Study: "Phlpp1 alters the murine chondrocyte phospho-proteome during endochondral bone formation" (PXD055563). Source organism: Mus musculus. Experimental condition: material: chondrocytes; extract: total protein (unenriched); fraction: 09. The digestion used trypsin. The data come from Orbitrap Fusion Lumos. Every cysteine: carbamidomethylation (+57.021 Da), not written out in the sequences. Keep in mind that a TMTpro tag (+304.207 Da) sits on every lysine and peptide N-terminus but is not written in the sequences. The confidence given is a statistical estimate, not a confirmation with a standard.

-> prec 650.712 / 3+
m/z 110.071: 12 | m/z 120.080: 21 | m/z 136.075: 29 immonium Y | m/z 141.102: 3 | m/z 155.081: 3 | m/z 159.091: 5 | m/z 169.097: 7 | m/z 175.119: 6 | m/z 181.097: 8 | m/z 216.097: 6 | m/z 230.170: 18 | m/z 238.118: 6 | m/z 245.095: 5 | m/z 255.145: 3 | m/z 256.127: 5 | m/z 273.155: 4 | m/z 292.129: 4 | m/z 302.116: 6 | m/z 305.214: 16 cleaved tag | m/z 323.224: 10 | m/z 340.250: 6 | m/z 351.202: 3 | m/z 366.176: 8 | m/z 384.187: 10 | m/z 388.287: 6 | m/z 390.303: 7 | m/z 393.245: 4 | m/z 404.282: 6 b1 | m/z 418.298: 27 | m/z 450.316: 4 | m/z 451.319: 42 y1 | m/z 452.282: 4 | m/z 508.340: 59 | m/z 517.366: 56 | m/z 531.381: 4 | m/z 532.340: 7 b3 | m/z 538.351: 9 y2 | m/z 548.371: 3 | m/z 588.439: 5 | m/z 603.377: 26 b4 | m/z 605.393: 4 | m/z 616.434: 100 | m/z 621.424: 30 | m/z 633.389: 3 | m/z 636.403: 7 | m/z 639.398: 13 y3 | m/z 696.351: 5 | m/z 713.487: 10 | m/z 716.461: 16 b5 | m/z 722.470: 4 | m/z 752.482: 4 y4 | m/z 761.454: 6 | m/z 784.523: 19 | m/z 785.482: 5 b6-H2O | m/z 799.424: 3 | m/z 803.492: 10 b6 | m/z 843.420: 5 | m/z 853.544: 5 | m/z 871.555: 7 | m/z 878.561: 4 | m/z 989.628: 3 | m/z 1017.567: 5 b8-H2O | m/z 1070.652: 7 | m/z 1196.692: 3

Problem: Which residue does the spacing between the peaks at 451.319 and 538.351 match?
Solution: Gap of 87.032 observed, consistent with residue mass 87.032 for serine (S).

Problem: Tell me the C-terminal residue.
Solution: Lysine, i.e. K.

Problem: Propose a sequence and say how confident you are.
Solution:
  VGAAISMTYITSK [99%]

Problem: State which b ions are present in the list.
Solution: b1, b3, b4, b5 and b6.

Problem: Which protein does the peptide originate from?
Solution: Signal recognition particle receptor subunit alpha (Srpra, Q9DBG7), residues 595 to 607.

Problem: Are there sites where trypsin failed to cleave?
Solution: Count: 0.

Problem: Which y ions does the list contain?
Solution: y1, y2, y3 and y4.